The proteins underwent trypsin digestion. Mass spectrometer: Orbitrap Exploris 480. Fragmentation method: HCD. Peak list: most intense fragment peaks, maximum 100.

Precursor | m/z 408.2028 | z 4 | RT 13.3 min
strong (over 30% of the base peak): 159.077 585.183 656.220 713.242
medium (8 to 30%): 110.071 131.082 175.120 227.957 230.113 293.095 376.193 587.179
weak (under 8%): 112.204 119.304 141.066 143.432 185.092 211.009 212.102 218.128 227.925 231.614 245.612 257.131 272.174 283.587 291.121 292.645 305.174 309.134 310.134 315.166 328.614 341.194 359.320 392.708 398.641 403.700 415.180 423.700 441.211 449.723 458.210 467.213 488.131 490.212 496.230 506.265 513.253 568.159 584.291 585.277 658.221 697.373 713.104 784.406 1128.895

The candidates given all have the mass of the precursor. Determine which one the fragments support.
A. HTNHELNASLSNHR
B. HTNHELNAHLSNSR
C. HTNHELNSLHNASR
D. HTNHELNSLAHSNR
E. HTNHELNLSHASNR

Option: D; peptide: HTNHELNSLAHSNR. Matched b and y fragment ions: 11 for A, 11 for B, 13 for C, 16 for D and 12 for E.

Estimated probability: 0.99
Fragment annotation: 110.071 immonium H | 175.120 y1 | 245.612 b4^2 | 257.131 y4^2 | 292.645 y5^2 | 310.134 b5^2 | 315.166 LNS internal | 376.193 y3 | 392.708 y7^2 | 403.700 precursor-H2O^4 | 415.180 b7-NH3^2 | 423.700 b7^2 | 441.211 y8-NH3^2 | 449.723 y8^2 | 458.210 b8-H2O^2 | 467.213 b8^2 | 490.212 b4 | 496.230 y4-NH3 | 506.265 y9^2 | 513.253 y4 | 584.291 y5 | 697.373 y6 | 784.406 y7